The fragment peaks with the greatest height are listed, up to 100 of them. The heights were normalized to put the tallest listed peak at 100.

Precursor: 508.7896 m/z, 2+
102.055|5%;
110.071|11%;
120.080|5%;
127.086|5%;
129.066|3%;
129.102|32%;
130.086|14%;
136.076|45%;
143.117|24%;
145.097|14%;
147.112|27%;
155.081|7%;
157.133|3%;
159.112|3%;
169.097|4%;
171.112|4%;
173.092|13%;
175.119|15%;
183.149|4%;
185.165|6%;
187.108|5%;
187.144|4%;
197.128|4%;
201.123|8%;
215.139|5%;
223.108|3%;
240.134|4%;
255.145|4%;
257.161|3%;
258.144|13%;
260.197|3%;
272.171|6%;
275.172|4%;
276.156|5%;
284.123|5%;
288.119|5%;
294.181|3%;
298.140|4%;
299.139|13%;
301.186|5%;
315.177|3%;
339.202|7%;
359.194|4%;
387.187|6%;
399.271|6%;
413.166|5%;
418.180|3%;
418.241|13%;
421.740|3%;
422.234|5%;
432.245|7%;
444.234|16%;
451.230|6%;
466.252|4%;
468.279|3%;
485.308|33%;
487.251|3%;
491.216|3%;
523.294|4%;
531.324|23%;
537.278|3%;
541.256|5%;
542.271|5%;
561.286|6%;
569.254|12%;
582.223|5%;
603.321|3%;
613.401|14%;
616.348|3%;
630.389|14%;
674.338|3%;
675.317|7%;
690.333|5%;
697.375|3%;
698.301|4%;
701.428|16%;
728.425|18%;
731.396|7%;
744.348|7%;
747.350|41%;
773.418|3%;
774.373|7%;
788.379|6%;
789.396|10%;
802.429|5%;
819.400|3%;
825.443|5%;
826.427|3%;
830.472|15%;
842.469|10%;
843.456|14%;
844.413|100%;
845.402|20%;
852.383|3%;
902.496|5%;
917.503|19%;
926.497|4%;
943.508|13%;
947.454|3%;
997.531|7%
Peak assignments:
ion	m/z
E immonium	102.055
a2	159.112
b2-H2O	169.097
y1	175.119
b2	187.108
y5-H2O²⁺	257.161
b3-H2O	298.140
a4	359.194
b4	387.187
y4	418.241
y5	531.324
y6	630.389
y7	701.428
y8	830.472
y9	917.503
Best match: VSEAVIGVSR
Confidence in the match: near certain
Modified residues: none
Molecular formula: C43H77N13O15
Monoisotopic mass: 1015.5662 Da
Precursor error: -1.5 ppm
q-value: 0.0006
Source protein: Solute carrier organic anion transporter family member (g.18909, A0A1B6FVJ1)
Position in protein: 308-317
Stretches of unproven order: G7-S9

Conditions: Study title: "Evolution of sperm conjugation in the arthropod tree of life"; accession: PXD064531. Experimental condition: organism: Cuerna striata; material: spermatostyles (pooled from several males); extract: SDS-PAGE gel slice, in-gel tryptic digest; fraction: gel slice 2. Cleavage enzyme: trypsin. Measured on Orbitrap Fusion Lumos.